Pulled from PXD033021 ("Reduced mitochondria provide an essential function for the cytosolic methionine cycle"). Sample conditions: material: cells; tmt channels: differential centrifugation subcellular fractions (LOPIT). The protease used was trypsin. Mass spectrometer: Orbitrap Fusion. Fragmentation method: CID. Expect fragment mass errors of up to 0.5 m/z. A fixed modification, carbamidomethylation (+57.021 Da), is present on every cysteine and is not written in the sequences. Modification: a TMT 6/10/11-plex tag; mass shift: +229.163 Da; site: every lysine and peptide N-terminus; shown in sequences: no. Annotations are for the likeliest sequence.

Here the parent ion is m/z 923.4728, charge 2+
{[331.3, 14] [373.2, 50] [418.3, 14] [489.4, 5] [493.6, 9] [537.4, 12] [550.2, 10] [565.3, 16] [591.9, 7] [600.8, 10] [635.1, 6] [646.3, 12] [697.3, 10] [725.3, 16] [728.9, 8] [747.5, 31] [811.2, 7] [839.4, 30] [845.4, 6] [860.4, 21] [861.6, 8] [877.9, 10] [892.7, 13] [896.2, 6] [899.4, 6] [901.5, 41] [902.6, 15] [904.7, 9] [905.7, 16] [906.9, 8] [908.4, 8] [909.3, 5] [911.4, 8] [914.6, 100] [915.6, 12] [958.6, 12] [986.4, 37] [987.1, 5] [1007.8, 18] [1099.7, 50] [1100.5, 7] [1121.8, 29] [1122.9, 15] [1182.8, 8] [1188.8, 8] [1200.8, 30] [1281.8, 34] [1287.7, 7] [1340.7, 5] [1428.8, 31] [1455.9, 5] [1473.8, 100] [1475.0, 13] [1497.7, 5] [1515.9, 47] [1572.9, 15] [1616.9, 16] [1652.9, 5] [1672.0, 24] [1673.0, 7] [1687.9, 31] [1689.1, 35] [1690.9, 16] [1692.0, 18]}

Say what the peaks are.
373.2 y3+, 646.3 y6+, 747.5 y7+, 860.4 y8+, 1007.8 y9+, 1121.8 y10+, 1281.8 y11+, 1428.8 y12+, 1515.9 y13+, 331.3 b1+, 418.3 b2+, 565.3 b3+, 725.3 b4+, 839.4 b5+, 986.4 b6+, 1099.7 b7+, 1200.8 b8+, 1287.7 b9+, 1473.8 b11+, 1572.9 b12+, 1672.0 b13+, 1497.7 y13-H2O+, 1182.8 b8-H2O+, 1340.7 b10-H2O+, 1455.9 b11-H2O+, 537.4 a3+, 958.6 a6+, 914.6 precursor-H2O++, 861.6 y8+ isotope, 1100.5 b7+ isotope, 1122.9 y10+ isotope, 1475.0 b11+ isotope, 1673.0 b13+ isotope

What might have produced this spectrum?
- TSFCNFLTSADVVR | 99%

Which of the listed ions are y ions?
y3, y6, y7, y8, y9, y10, y11, y12 and y13.

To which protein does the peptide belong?
G domain-containing protein (PAPYR_1202, A0ABQ8UT84), residues 22 to 35.